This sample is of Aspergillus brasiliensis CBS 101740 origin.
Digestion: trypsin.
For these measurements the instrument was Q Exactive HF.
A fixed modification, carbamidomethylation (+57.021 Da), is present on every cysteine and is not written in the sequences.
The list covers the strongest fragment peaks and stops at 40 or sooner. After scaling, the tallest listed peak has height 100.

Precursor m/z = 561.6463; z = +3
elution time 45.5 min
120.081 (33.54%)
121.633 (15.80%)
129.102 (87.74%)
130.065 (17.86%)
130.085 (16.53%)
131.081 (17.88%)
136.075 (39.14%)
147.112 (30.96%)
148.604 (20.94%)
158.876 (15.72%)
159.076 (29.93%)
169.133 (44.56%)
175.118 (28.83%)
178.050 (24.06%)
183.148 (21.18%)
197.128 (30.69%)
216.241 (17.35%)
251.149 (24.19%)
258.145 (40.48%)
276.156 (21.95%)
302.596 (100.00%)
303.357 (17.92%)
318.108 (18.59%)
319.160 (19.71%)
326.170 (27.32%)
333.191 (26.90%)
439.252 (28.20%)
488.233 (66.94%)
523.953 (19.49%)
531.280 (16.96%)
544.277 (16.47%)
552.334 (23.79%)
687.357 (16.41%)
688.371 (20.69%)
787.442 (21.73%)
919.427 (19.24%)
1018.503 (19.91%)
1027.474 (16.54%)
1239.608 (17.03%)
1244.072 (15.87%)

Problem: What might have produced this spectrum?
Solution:
  IPVEILVTSKDPDEK	0.99

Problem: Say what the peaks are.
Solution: 129.10 -> y(1)-18; 130.07 -> y(2)-17^2+; 130.09 -> y(1)-17; 147.11 -> y(1); 183.15 -> a(2); 258.15 -> y(2)-18; 276.16 -> y(2); 326.17 -> int PVE; 439.25 -> b(4); 488.23 -> y(4); 552.33 -> b(5); 687.36 -> y(12)^2+; 919.43 -> y(8); 1018.50 -> y(9)

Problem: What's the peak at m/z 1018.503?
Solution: The annotation at m/z 1018.503 is y(9), which stands for the last 9 residues (VTSKDPDEK), charge 1+.

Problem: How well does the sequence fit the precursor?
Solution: Calculated m/z 561.6452 implies an error of +1.9 ppm.

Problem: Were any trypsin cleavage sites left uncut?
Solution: Cleavage did not occur after K10; the total is 1.